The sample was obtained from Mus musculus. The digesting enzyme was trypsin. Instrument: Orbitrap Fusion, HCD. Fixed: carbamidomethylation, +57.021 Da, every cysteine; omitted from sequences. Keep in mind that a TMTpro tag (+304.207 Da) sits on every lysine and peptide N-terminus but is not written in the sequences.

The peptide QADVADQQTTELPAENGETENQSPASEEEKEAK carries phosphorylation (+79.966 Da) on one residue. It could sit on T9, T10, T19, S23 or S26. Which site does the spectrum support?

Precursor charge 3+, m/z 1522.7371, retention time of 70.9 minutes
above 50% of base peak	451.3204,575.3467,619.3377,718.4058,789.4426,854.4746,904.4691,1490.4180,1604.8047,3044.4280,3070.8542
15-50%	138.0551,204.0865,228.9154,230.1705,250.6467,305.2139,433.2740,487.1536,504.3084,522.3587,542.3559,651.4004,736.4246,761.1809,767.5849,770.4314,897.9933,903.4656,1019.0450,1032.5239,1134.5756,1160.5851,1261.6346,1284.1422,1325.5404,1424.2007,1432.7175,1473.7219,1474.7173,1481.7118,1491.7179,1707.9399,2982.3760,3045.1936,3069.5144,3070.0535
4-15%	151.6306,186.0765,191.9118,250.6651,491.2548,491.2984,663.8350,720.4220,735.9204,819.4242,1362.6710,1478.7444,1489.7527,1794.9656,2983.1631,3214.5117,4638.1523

Assigned site S26: QADVADQQTTELPAENGETENQSPAS[Phospho]EEEKEAK. Ion evidence (y8++ at 819.4242 and y10++ at 903.4656) fits S26, not S23. y8++ at 819.4242 and y10++ at 903.4656 can be matched with the modification on S26, but not with it on T19. A modification at S26 accounts for y10++ at 903.4656, b11 at 1491.7179 and b12 at 1604.8047, whereas one at T10 does not.

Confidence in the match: 99%
Marked peaks:
451.3204  y1
522.3587  y2
651.4004  y3
542.3559  y4++
735.9204  y7++
819.4242  y8++
903.4656  y10++
1481.7118  y21++
433.2740  b1
504.3084  b2
619.3377  b3
718.4058  b4
789.4426  b5
904.4691  b6
1032.5239  b7
1160.5851  b8
1261.6346  b9
1362.6710  b10
1491.7179  b11
1604.8047  b12
770.4314  y8-H3PO4++
1707.9399  y10-H3PO4
854.4746  y10-H3PO4++
1794.9656  y11-H3PO4
897.9933  y11-H3PO4++
1019.0450  y13-H3PO4++
1284.1422  y18-H3PO4++
1432.7175  y21-H3PO4++
1473.7219  b11-H2O
1474.7173  b11-NH3
305.2139  cleaved tag
736.4246  y7++ iso1